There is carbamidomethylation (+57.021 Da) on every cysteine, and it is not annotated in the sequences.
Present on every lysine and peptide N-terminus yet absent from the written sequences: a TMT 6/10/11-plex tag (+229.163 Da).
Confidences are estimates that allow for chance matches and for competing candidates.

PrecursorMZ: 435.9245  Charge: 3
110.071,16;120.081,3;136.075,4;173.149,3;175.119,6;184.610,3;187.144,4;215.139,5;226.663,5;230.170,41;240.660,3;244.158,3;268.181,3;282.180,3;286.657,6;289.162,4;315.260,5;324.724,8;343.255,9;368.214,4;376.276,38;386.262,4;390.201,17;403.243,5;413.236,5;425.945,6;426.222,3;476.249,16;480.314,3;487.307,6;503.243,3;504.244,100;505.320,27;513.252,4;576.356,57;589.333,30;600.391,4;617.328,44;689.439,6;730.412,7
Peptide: CNLLAEK
Est. probability: 0.99
Formula: C51[13C]8H102N12[15N]2O16S
Calculated monoisotopic mass: 1304.7528 Da
Intensity explained: 75%
Bond coverage: 6 of 6
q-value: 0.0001
Fragment ions: 376.276: y1; 505.320: y2; 576.356: y3; 689.439: y4; 268.181: y5 3+; 390.201: b1; 504.244: b2; 617.328: b3; 730.412: b4; 487.307: y2-H2O; 244.158: y2-H2O 2+; 476.249: a2; 589.333: a3; 230.170: whole tag

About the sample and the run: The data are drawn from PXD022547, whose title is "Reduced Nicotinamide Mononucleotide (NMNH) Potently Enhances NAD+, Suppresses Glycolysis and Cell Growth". Sample origin: Homo sapiens. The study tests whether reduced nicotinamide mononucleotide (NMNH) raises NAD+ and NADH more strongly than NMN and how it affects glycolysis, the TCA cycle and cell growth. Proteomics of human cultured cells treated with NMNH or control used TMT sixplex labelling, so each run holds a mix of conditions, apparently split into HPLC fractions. The sample: material: cultured cells. The sample was digested using trypsin. The spectra come from Orbitrap Fusion Lumos, and fragmentation was by HCD.